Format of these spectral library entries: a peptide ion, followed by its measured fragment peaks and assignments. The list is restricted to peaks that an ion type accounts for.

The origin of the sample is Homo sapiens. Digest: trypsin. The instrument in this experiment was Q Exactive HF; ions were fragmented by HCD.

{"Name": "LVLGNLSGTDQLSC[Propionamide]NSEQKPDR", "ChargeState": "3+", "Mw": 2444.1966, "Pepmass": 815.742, "msms": [[175.119,35.4,"y1"],[185.165,100.0,"a2"],[213.160,71.3,"b2"],[285.157,33.8,"int LGN"],[387.200,65.5,"y3"],[643.342,16.0,"y5"],[729.836,12.9,"y12-NH3 2+"],[738.346,15.4,"y12 2+"],[874.894,36.8,"y15 2+"],[918.409,64.1,"y16 2+"],[973.462,15.9,"y8"],[974.951,25.5,"y17 2+"],[1031.966,13.7,"y18 2+"],[1032.472,21.1,"y18 2+ isotope"],[1060.487,50.5,"y19 2+"],[1108.515,15.6,"y20-NH3 2+"],[1117.032,50.8,"y20 2+"],[1147.519,28.2,"y9"],[1234.552,57.1,"y10"],[1347.625,21.7,"y11"],[1475.675,16.2,"y12"]]}
Chance of being right: 90%